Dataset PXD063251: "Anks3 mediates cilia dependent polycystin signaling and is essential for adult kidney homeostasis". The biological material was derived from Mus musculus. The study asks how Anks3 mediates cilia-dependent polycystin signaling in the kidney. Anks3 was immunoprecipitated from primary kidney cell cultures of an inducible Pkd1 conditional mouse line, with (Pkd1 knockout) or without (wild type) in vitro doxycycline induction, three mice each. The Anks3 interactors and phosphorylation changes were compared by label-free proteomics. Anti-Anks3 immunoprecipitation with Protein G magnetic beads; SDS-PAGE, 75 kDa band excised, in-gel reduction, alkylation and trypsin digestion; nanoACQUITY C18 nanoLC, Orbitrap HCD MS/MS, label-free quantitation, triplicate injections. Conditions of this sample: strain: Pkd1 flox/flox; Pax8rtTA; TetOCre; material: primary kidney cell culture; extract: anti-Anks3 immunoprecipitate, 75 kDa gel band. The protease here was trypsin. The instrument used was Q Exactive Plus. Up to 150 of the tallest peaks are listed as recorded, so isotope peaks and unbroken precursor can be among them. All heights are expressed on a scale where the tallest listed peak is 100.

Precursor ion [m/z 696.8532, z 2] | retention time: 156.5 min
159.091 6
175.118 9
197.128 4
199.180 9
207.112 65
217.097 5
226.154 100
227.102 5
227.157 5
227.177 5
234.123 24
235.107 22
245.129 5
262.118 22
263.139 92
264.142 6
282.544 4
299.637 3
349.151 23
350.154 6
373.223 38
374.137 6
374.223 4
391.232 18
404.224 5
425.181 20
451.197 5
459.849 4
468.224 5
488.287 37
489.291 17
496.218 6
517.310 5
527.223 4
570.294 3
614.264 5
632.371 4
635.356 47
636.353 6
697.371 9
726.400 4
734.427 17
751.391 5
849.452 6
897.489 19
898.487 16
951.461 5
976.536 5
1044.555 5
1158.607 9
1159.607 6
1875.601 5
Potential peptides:
* SFNFYVFPKPF (0.99)
Modified residues: none; Monoisotopic mass: 1391.6914 Da; Precursor error: +0.3 ppm; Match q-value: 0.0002; Protein: Poly(A)-specific ribonuclease PARN (Parn, Q8VDG3); Location: 87-97; Organism: Mus musculus; Neutral mass: 1391.692 Da; Order not fixed by the main ion series: S1-F2, P10-F11
Peak assignments: int(PK) 226.154, y2+ 263.139, a2+ 207.112, y5+ 635.356, y3-H2O+ 373.223, y4+ 488.287, int(FN-CO) 234.123, b3+ 349.151, b2+ 235.107, int(FN) 262.118, int(NFY) 425.181, y7+ 897.489, y3+ 391.232, y4+ 13C 489.291, y6+ 734.427, y7+ 13C 898.487, y9+ 1158.607, y9+ 13C 1159.607, y5+ 13C 636.353, b4+ 496.218, y2+ 13C 264.142, b3+ 13C 350.154, y2-H2O+ 245.129, b2-H2O+ 217.097, y8+ 1044.555, a4+ 468.224, int(PK) 13C 227.157, y3-H2O+ 13C 374.223